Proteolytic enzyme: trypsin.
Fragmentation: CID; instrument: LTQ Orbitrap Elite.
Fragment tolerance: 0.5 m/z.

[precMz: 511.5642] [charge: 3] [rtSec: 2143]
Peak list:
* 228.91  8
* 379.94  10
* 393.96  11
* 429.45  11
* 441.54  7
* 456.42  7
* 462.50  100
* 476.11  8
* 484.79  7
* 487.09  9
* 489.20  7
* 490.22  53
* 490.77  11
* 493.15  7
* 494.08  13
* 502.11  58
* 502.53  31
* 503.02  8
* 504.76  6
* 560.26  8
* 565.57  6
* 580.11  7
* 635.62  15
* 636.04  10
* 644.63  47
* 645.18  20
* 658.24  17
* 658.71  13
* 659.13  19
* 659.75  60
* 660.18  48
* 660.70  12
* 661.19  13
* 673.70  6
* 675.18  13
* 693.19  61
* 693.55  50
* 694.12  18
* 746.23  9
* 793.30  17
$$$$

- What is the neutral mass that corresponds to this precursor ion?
  The m/z less the proton mass (1.00728), all multiplied by 3, is 1531.671 Da.

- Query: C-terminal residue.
  R, arginine.

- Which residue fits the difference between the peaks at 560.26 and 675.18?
  Here the gap is 114.92, a match for aspartate (D) with its residue mass of 115.03.

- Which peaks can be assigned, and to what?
  489.20 -> y4; 560.26 -> y5; 675.18 -> y6; 746.23 -> y7; 644.63 -> y11^2; 693.19 -> y12^2; 462.50 -> y12^3; 393.96 -> b6^2; 487.09 -> b8^2; 493.15 -> a4

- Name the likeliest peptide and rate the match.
  FPEM(ox)EHADANSIR
Confidence in the match: 0.99

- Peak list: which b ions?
  b6 and b8.

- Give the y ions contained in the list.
  y4, y5, y6, y7, y11 and y12.

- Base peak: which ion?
  m/z 462.50 is assigned as y12^3, that is, the last 12 residues (PEMEHADANSIR), charge 3+.

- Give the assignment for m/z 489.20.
  The peak at m/z 489.20 is assigned to y4, which represents the last 4 residues (NSIR), charge 1+.